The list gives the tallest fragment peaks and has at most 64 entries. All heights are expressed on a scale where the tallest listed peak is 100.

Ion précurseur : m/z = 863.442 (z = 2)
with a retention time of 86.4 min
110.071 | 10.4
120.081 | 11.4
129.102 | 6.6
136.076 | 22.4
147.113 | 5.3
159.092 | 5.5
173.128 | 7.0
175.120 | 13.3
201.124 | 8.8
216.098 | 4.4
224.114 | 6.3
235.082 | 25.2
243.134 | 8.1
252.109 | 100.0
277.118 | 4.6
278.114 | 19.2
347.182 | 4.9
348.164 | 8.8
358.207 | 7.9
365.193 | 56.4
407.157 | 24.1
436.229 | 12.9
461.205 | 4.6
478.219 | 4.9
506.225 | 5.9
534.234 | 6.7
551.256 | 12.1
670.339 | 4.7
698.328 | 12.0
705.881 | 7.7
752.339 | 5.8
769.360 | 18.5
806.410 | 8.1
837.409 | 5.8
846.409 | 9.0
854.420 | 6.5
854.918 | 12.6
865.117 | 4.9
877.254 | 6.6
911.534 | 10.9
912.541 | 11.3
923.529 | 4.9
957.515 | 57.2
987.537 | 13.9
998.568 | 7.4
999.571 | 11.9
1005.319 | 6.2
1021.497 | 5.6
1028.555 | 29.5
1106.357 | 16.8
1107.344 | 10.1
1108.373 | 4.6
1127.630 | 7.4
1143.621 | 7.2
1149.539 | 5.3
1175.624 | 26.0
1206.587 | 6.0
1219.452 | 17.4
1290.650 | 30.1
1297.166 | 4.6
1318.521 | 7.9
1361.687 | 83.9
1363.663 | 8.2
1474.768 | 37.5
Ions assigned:
175.120: y1
957.515: y8
1028.555: y9
1175.624: y10
1290.650: y11
1361.687: y12
1474.768: y13
806.410: y14²⁺
252.109: b2
365.193: b3
436.229: b4
551.256: b5
698.328: b6
769.360: b7
358.207: y3-NH3
235.082: b2-NH3
347.182: b3-H2O
348.164: b3-NH3
534.234: b5-NH3
752.339: b7-NH3
224.114: a2
854.420: p-H2O²⁺
854.918: p-NH3²⁺
173.128: int VT-CO
201.124: int VT
110.071: imm H
120.081: imm F
159.092: imm W
Putative IDs:
1. NHIADFAPEVAWVTR - confident
Mods: none
Molecular formula: C79H116N22O22
Share of listed intensity explained: 66%
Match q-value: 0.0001
Stretches of unproven order: P8-T14

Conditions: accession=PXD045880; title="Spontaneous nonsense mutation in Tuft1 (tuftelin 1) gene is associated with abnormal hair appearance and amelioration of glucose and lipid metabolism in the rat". Sample species: Rattus norvegicus. Sample conditions: strain: BXH6 recombinant inbred; material: liver; genotype: Tuft1 nonsense mutant. The peptides come from proteins digested with trypsin. Fragmentation: HCD; instrument: Orbitrap Exploris 480.